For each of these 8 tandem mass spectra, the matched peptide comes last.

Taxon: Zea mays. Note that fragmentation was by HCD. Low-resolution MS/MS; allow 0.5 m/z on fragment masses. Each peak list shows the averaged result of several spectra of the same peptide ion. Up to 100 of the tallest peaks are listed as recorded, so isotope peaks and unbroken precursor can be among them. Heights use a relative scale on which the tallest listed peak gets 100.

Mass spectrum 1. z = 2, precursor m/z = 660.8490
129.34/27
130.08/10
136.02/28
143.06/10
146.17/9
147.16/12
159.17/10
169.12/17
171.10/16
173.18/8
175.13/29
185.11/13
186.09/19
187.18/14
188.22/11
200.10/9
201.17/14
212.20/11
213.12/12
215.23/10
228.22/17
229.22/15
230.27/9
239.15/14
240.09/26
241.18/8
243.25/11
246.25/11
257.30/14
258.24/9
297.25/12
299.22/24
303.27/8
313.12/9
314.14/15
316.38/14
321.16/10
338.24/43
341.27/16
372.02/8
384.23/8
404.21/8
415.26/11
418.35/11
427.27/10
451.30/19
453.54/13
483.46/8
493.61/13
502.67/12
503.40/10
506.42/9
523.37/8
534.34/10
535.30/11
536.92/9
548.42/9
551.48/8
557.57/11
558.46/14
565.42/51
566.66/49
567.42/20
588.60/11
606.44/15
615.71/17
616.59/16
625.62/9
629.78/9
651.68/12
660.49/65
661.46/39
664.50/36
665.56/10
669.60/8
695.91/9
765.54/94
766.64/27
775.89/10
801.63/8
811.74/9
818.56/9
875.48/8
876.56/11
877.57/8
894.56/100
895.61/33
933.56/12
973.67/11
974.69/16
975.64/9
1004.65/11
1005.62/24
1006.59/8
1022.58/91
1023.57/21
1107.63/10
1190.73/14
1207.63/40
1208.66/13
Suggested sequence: IGQQETVNIYR (confidence 99%)
Calculated monoisotopic mass: 1319.6834 Da | Intensity explained: 39% | Bonds covered: 10 of 10
Peaks accounted for: Y immonium (136.02) | b(2) (171.10) | y(1) (175.13) | b(3) (299.22) | y(2)-NH3 (321.16) | y(2) (338.24) | b(4) (427.27) | y(3) (451.30) | y(4) (565.42) | y(5) (664.50) | y(5) M+1 (665.56) | y(6) (765.54) | y(6) M+1 (766.64) | y(7) (894.56) | y(7) M+1 (895.61) | y(8) (1022.58) | y(8) M+1 (1023.57) | y(10) (1207.63) | y(10) M+1 (1208.66)

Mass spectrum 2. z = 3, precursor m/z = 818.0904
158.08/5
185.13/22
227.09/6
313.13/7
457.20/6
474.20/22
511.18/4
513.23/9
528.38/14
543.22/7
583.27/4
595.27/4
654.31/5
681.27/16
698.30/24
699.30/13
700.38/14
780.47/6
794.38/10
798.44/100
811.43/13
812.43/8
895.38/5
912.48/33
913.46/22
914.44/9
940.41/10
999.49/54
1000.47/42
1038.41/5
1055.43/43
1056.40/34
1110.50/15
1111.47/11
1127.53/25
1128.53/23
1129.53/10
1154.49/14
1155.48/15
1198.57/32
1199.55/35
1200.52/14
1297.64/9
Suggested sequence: LAEAQNALEDVVAQ[Deamidated]SDPLLDALR (confidence 90%) / LAEAQN[Deamidated]ALEDVVAQSDPLLDALR (confidence 5%)
The fragments leave the site open.
Calculated monoisotopic mass: 2451.2493 Da | Intensity explained: 63% | Bonds covered: 13 of 22
Peaks accounted for, assuming the first: y(1)-NH3 (158.08) | b(2) (185.13) | y(4) (474.20) | b(5) (513.23) | b(10)++ (528.38) | b(7)-NH3 (681.27) | b(7) (698.30) | y(6) (700.38) | y(7)-NH3 (780.47) | b(8)-NH3 (794.38) | b(8) (811.43) | b(8) M+1 (812.43) | y(8)-NH3 (895.38) | y(8) (912.48) | b(9) (940.41) | y(9) (999.49) | y(9) M+1 (1000.47) | b(10) (1055.43) | b(10) M+1 (1056.40) | y(10)-H2O (1110.50) | y(10) (1128.53) | y(10) M+1 (1129.53) | b(11) (1154.49) | y(11) (1199.55) | y(11) M+1 (1200.52)

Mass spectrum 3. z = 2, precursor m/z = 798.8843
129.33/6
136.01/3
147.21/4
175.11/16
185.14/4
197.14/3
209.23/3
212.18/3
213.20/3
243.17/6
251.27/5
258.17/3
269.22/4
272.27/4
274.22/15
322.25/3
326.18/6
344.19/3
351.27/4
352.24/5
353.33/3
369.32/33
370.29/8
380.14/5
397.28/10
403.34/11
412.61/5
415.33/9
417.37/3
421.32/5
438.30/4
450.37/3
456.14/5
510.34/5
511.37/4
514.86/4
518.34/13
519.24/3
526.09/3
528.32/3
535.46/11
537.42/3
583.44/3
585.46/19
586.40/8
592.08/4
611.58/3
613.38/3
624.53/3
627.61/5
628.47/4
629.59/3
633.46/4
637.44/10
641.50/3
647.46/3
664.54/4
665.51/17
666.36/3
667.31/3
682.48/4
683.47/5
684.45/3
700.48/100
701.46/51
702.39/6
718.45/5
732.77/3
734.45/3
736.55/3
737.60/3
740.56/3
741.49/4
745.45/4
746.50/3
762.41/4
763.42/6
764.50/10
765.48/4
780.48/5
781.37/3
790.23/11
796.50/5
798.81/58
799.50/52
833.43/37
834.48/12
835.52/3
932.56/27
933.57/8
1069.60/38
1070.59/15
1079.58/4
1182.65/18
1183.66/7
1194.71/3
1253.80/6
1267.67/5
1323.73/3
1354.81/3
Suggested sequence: GGQTALHVAEDDEVR (confidence 99%)
Calculated monoisotopic mass: 1595.7540 Da | Intensity explained: 39% | Bonds covered: 12 of 14
Peaks accounted for: y(1) (175.11) | b(3) (243.17) | y(2) (274.22) | b(4)-H2O (326.18) | b(4) (344.19) | b(5)-H2O (397.28) | y(3) (403.34) | b(5) (415.33) | b(6)-H2O (510.34) | y(4) (518.34) | y(4) M+1 (519.24) | b(6) (528.32) | y(9)++ (535.46) | y(5) (633.46) | a(7) (637.44) | b(7)-H2O (647.46) | b(7) (665.51) | b(7) M+1 (666.36) | y(6)-NH3 (745.45) | y(6) (762.41) | b(8) (764.50) | b(8) M+1 (765.48) | precursor-H2O++ (790.23) | y(7) (833.43) | y(7) M+1 (834.48) | y(8) (932.56) | y(8) M+1 (933.57) | y(9) (1069.60) | y(9) M+1 (1070.59) | b(11) (1079.58) | y(10) (1182.65) | y(10) M+1 (1183.66) | b(12) (1194.71) | b(13) (1323.73) | y(12) (1354.81)

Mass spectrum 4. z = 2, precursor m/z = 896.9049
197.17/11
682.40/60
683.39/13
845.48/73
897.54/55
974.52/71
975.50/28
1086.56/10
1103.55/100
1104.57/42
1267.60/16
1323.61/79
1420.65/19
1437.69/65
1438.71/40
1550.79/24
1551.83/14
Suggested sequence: IEINGYEEYSGAEYR (confidence 99%)
Calculated monoisotopic mass: 1791.7952 Da | Intensity explained: 89% | Bonds covered: 7 of 14
Peaks accounted for: y(6) (682.40) | y(6) M+1 (683.39) | y(7) (845.48) | y(8) (974.52) | y(8) M+1 (975.50) | y(9)-NH3 (1086.56) | y(9) (1103.55) | y(9) M+1 (1104.57) | y(11) (1323.61) | y(12)-NH3 (1420.65) | y(12) (1437.69) | y(12) M+1 (1438.71) | y(13) (1550.79) | y(13) M+1 (1551.83)

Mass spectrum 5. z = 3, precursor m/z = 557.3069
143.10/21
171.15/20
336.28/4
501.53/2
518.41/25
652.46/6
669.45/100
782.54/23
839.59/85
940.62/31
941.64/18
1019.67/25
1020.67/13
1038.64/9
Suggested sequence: HAVPIDPTGLFFSLR (confidence 90%)
Calculated monoisotopic mass: 1668.8988 Da | Intensity explained: 86% | Bonds covered: 5 of 14
Peaks accounted for: b(10)++ (501.53) | b(5) (518.41) | y(5)-NH3 (652.46) | y(5) (669.45) | y(6) (782.54) | y(7) (839.59) | y(8) (940.62) | y(8) M+1 (941.64) | y(9)-H2O (1019.67) | y(9)-H2O M+1 (1020.67)

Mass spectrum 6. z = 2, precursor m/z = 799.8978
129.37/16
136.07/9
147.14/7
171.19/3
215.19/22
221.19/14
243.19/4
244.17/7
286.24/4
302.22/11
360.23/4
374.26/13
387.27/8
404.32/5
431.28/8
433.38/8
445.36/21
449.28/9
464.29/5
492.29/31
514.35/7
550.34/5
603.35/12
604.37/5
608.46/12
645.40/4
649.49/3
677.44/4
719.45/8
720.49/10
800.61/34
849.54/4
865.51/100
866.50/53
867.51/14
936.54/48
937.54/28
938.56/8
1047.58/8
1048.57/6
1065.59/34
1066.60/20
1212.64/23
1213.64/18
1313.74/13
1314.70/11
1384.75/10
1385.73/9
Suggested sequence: ITATFEAPC[Carbamidomethyl]YALNK (confidence 99%)
Calculated monoisotopic mass: 1597.7810 Da | Intensity explained: 69% | Bonds covered: 10 of 13
Peaks accounted for: Y immonium (136.07) | y(1) (147.14) | b(2) (215.19) | y(2)-H2O (243.19) | y(2)-NH3 (244.17) | b(3) (286.24) | y(3) (374.26) | b(4) (387.27) | y(7)++ (433.38) | y(4) (445.36) | y(5) (608.46) | b(6)-H2O (645.40) | y(7) (865.51) | y(7) M+1 (866.50) | y(8) (936.54) | y(8) M+1 (937.54) | y(9)-H2O (1047.58) | y(9) (1065.59) | y(9) M+1 (1066.60) | y(10) (1212.64) | y(10) M+1 (1213.64) | y(11) (1313.74) | y(11) M+1 (1314.70) | y(12) (1384.75) | y(12) M+1 (1385.73)

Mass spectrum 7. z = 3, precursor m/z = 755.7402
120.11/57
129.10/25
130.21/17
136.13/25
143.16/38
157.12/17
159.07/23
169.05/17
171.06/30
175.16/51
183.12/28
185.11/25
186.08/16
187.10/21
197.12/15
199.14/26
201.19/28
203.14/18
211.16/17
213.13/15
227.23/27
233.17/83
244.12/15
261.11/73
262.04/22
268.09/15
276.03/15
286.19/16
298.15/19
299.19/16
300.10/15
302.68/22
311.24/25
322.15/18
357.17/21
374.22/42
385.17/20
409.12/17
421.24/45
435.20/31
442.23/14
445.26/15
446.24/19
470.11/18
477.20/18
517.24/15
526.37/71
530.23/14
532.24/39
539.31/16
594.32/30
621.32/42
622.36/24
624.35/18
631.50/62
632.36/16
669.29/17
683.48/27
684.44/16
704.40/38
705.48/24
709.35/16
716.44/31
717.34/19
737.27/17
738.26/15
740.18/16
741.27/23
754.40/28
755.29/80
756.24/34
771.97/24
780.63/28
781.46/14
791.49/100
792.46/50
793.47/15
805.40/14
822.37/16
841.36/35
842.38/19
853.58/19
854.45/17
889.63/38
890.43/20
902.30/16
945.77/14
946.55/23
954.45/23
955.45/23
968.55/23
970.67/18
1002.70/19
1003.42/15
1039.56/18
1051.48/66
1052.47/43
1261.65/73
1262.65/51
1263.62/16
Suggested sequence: FILLAM[Oxidation]Q[Deamidated]GLPLPIHGDGSNVR (confidence 99%)
Calculated monoisotopic mass: 2264.1987 Da | Intensity explained: 34% | Bonds covered: 10 of 20
Peaks accounted for: F immonium (120.11) | y(1)-H2O (157.12) | y(1) (175.16) | a(2) (233.17) | b(2) (261.11) | b(3) (374.22) | y(12)+++ or y(8)++ (421.24) | y(10)++ (526.37) | y(5) (532.24) | y(12)++ (631.50) | y(7) (704.40) | y(14)++ (716.44) | y(8) (841.36) | y(8) M+1 (842.38) | y(18)++ (946.55) | y(9) (954.45) | y(10) (1051.48) | y(10) M+1 (1052.47) | y(12) (1261.65) | y(12) M+1 (1262.65)

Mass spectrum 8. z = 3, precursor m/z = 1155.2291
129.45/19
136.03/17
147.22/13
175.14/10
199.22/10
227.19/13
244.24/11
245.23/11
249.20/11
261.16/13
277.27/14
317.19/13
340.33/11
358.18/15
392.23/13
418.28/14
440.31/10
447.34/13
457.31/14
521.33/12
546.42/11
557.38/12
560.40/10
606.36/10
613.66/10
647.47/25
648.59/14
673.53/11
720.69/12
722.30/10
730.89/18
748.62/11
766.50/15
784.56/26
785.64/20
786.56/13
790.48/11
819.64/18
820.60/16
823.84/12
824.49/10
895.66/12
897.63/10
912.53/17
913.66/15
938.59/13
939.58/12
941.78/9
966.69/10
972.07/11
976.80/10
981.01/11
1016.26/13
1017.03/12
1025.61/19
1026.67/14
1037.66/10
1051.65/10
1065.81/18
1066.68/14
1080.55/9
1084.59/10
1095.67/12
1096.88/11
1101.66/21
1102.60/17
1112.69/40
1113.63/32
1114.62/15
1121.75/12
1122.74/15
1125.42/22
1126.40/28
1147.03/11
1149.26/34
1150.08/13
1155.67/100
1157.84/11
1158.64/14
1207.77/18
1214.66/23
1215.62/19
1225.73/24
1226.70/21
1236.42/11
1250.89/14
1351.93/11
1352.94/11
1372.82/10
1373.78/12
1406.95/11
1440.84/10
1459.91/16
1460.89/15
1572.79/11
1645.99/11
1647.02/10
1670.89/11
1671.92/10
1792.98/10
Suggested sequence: FEDELQTTHLPEMVFGESFLSLQ[Deamidated]HTQTGIK (confidence 95%)
Calculated monoisotopic mass: 3462.6653 Da | Intensity explained: 37% | Bonds covered: 21 of 29
Peaks accounted for: y(1) (147.22) | a(2) (249.20) | b(2) (277.27) | y(3) (317.19) | b(3) (392.23) | y(4) (418.28) | y(8)++ (457.31) | b(4) (521.33) | y(5) (546.42) | y(10)++ (557.38) | a(5) (606.36) | y(6) (647.47) | y(6) M+1 (648.59) | y(7) (784.56) | y(15)++ (823.84) | y(16)++ (897.63) | b(26)+++ (1016.26) | y(9) (1026.67) | b(9)-NH3 (1084.59) | y(10)-H2O (1095.67) | b(9) (1101.66) | b(9) M+1 (1102.60) | y(10) (1113.63) | y(10) M+1 (1114.62) | precursor-H2O+++ (1149.26) | b(10) (1214.66) | b(10) M+1 (1215.62) | y(22)++ (1250.89) | y(24)++ (1351.93) | y(12) (1373.78) | y(25)-H2O++ (1406.95) | b(12) (1440.84) | b(25)++ (1459.91) | y(13) (1460.89) | y(14)-NH3 (1572.79) | b(14) (1670.89) | b(14) M+1 (1671.92)